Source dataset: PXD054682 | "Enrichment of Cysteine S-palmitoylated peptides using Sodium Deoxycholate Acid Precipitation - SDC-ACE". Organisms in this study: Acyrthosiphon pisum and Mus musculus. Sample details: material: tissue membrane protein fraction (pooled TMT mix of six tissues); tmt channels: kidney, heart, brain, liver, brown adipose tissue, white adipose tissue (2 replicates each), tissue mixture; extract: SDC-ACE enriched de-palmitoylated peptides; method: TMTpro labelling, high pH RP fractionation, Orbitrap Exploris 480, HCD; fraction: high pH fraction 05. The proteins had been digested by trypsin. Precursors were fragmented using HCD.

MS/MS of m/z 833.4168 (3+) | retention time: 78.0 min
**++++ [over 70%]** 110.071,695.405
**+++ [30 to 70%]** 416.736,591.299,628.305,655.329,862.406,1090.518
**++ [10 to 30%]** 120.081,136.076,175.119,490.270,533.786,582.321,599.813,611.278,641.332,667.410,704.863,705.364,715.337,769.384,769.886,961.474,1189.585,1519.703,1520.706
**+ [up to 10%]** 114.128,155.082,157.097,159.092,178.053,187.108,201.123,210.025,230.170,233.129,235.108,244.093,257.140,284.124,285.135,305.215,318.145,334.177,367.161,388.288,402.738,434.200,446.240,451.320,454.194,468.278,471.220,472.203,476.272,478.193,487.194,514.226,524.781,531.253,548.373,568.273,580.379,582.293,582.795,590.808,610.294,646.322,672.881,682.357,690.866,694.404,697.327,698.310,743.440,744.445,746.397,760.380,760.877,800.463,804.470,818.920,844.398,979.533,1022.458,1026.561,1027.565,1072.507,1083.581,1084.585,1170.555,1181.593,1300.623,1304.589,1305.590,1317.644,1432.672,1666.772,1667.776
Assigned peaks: 175.12 (y1 +R), 434.20 (y4 +GSD), 531.25 (y5 +P), 628.31 (y6 +P), 715.34 (y7 +S), 862.41 (y8 +F), 961.47 (y9 +V), 1090.52 (y10 +E), 1189.59 (y11 +V), 1317.64 (y12 +Q), 1432.67 (y13 +D), 1519.70 (y14 +S), 1666.77 (y15 +F), 468.28 (b1 +[TMTpro]-Y), 582.32 (b3 +GG), 695.41 (b4 +L), 416.74 (b5^2 +H), 979.53 (b6 +F), 490.27 (b6^2), 533.79 (b7^2 +S), 1181.59 (b8 +D), 591.30 (b8^2), 655.33 (b9^2 +Q), 704.86 (b10^2 +V), 769.38 (b11^2 +E), 818.92 (b12^2 +V), 514.23 (y5-NH3), 610.29 (y6-H2O), 611.28 (y6-NH3), 697.33 (y7-H2O), 698.31 (y7-NH3), 844.40 (y8-H2O), 1072.51 (y10-H2O), 1300.62 (y12-NH3), 524.78 (b7-H2O^2), 582.29 (b8-H2O^2), 646.32 (b9-H2O^2), 760.38 (b11-H2O^2), 760.88 (b11-NH3^2), 667.41 (a4), 155.08 (internal PG), 235.11 (internal FS), 244.09 (internal DQ), 257.14 (internal HF-CO), 285.14 (internal HF), 334.18 (internal VFS), 454.19 (internal PPGSD), 472.20 (internal DQVE), 478.19 (internal FSDQ), 487.19 (internal HFSD), 110.07 (Imm-H), 120.08 (Imm-F), 136.08 (Imm-Y), 305.22 (cleaved tag), 582.80 (b8-H2O^2 M+1), 705.36 (b10^2 M+1), 769.89 (b11^2 M+1), 1520.71 (y14 M+1), 1667.78 (y15 M+1)
Matches:
  [TMTpro]-YGGLHFSDQVEVFSPPGSDR 99%
Formula: C106[13C]7H165N27[15N]2O35 | Calculated mass: 2497.2198 Da | Precursor mass error: +3.5 ppm | Bond coverage: 16 of 19 | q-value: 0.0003 | Protein match: Collagen alpha-2(VI) chain (Col6a2, Q02788) | Position in protein: 111-130 | Protein's organism: Mus musculus | Observed mass: 2497.229 Da | Order not shown by the fragments: G17-D19